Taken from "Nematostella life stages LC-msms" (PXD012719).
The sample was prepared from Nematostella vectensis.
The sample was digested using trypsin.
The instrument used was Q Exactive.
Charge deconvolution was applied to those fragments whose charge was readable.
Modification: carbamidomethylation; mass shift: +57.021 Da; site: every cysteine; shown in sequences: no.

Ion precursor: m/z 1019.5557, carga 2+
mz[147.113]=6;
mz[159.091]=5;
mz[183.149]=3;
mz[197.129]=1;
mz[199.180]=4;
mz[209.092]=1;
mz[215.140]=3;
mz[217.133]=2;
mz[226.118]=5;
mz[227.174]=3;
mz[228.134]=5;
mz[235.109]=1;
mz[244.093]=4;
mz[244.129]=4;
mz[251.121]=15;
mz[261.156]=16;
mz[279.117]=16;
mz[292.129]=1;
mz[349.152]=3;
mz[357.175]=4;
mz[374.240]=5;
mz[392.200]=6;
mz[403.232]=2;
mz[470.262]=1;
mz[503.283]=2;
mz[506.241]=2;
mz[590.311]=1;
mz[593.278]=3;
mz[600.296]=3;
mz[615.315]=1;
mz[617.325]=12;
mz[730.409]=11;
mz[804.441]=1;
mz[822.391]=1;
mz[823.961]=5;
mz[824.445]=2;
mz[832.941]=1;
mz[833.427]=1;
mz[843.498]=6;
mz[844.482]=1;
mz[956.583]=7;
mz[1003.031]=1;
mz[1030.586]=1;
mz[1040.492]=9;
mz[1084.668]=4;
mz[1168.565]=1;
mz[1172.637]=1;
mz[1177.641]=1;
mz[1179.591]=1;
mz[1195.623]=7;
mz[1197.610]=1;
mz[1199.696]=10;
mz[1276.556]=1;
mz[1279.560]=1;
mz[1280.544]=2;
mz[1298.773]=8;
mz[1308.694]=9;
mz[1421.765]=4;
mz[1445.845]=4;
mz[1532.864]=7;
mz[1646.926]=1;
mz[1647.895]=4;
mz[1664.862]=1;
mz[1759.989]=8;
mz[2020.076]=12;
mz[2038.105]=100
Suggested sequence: MFLNSFVDKLIINELNK - 0.99
Chemical formula: C94H152N22O26S | Calculated mass: 2037.0969 Da | Precursor error: -0.0 ppm | Matched intensity: 82% | Bond coverage: 15 of 16 | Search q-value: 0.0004 | Observed mass: 2037.097 Da | Residues the ladder does not order: M1-F2
Interpreted peaks: 147.113 (y_1), 199.180 (internal LI-CO), 227.174 (internal LI), 228.134 (internal LN), 235.109 (internal SF), 244.093 (internal NE), 244.129 (y_2-NH3), 251.121 (a_2), 261.156 (y_2), 279.117 (b_2), 349.152 (internal NSF), 357.175 (internal INE), 374.240 (y_3), 392.200 (b_3), 470.262 (internal IINE), 503.283 (y_4), 506.241 (b_4), 593.278 (b_5), 600.296 (y_5-NH3), 617.325 (y_5), 730.409 (y_6), 822.391 (b_7-NH3), 823.961 (y_14(2+)), 832.941 (b_14(2+)), 843.498 (y_7), 956.583 (y_8), 1084.668 (y_9), 1195.623 (b_10), 1199.696 (y_10), 1298.773 (y_11), 1308.694 (b_11), 1421.765 (b_12), 1445.845 (y_12), 1532.864 (y_13), 1646.926 (y_14), 1664.862 (b_14), 1759.989 (y_15), 2038.105 (prec)